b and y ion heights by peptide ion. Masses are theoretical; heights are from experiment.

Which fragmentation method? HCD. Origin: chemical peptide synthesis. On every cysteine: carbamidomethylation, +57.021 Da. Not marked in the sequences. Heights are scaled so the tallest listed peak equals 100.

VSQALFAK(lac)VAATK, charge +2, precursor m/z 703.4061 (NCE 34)
147.113: 20% (y1)
187.108: 12% (b2)
248.160: 19% (y2)
315.166: 23% (b3)
319.198: 23% (y3)
386.203: 32% (b4)
390.235: 42% (y4)
454.266: 9% (y8^2)
489.303: 29% (y5)
499.287: 5% (b5)
646.356: 3% (b6)
689.419: 29% (y6)
760.456: 64% (y7)
907.525: 100% (y8)
1020.609: 61% (y9)
1091.646: 45% (y10)
1219.704: 6% (y11)
1306.737: 4% (y12)

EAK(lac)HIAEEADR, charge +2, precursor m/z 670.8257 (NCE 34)
175.119: 29% (y1)
201.087: 3% (b2)
290.146: 3% (y2)
361.183: 11% (y3)
401.203: 28% (b3)
402.198: 4% (y7^2)
470.728: 34% (y8^2)
490.226: 15% (y4)
526.256: 2% (b9^2)
538.262: 23% (b4)
570.786: 17% (y9^2)
606.304: 5% (y10^2)
619.268: 17% (y5)
651.346: 8% (b5)
690.305: 100% (y6)
722.383: 4% (b6)
803.389: 77% (y7)
851.426: 3% (b7)
940.448: 59% (y8)
980.468: 2% (b8)
1051.505: 1% (b9)
1140.564: 6% (y9)
1166.532: 2% (b10)

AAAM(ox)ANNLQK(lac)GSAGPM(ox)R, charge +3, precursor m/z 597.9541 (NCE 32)
143.081: 24% (b2)
175.119: 55% (y1)
210.107: 2% (y3^2)
214.119: 27% (b3)
238.618: 4% (y4^2)
322.154: 1% (y2)
346.163: 8% (y7^2)
361.154: 27% (b4)
419.207: 17% (y3)
432.191: 5% (b5)
446.221: 8% (y8^2)
476.229: 37% (y4)
546.234: 22% (b6)
547.266: 43% (y5)
551.271: 8% (b10^2)
566.793: 5% (y10^2)
634.298: 19% (y6)
660.277: 28% (b7)
687.328: 11% (b14^2)
691.319: 100% (y7)
773.361: 28% (b8)
789.872: 2% (y14^2)
891.435: 32% (y8)
901.420: 10% (b9)
1019.494: 1% (y9)
1101.536: 4% (b10)

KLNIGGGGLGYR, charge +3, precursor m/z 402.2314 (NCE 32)
175.119: 73% (y1)
242.186: 2% (b2)
254.648: 6% (y4^2)
263.671: 8% (b5^2)
320.692: 5% (b7^2)
338.182: 10% (y2)
349.203: 2% (b8^2)
356.229: 9% (b3)
395.204: 100% (y3)
425.233: 2% (y9^2)
469.313: 13% (b4)
482.254: 2% (y10^2)
508.288: 15% (y4)
565.309: 5% (y5)
583.356: 9% (b6)
622.331: 9% (y6)
640.378: 7% (b7)
679.352: 9% (y7)
697.399: 31% (b8)
736.374: 4% (y8)

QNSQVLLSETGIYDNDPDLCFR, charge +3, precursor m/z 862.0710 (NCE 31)
175.119: 92% (y1)
243.109: 14% (b2)
322.187: 11% (y2)
404.195: 40% (y6^2)
458.199: 14% (b4)
482.218: 22% (y3)
557.268: 18% (b5)
576.243: 4% (y9^2)
595.302: 57% (y4)
657.775: 5% (y10^2)
670.352: 26% (b6)
710.329: 17% (y5)
793.351: 13% (y13^2)
807.382: 100% (y6)
870.468: 13% (b8)
922.409: 35% (y7)
999.511: 6% (b9)
1036.452: 28% (y8)
1100.558: 17% (b10)
1151.479: 5% (y9)
1228.574: 2% (y21^2)
1314.542: 43% (y10)
1484.647: 8% (y12)
1585.695: 2% (y13)